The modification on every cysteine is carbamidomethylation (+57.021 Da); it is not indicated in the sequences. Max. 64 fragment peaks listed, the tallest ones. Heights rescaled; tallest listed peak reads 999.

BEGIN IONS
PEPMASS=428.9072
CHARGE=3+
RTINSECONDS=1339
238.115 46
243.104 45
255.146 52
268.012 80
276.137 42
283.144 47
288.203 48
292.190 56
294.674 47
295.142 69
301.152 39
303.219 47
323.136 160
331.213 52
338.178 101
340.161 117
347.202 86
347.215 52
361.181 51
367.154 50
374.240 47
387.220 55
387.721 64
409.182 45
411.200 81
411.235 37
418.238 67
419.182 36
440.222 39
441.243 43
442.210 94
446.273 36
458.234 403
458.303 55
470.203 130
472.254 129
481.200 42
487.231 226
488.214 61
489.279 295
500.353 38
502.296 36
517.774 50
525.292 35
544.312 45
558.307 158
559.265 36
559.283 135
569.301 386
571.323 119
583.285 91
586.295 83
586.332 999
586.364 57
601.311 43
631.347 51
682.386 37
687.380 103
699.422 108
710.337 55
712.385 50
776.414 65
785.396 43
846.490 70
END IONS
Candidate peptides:
- VPNAGFIPADRK, secure, 99%
Modifications: none
Monoisotopic mass: 1283.6986 Da
Mass error: +0.9 ppm
Intensity explained: 45%
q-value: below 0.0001
Taxon: Brucella abortus
Fragment annotation: 276.137 (int AGF); 303.219 (y2+); 340.161 (int PNAG); 418.238 (y3+); 472.254 (y4-NH3+); 487.231 (int PNAGF); 489.279 (y4+); 558.307 (a6+); 569.301 (y5-NH3+); 586.295 (b6+); 586.332 (y5+); 682.386 (y6-NH3+); 699.422 (y6+); 846.490 (y7+)

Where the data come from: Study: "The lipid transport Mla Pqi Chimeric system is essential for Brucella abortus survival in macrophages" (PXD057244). The biological source of the sample is Brucella abortus. Conditions of this sample: material: cell lysate; extract: Strep-tag affinity pull-down of MpcA (MagStrep XT beads). Proteins were subjected to digestion with trypsin. The measurements were made on timsTOF Pro.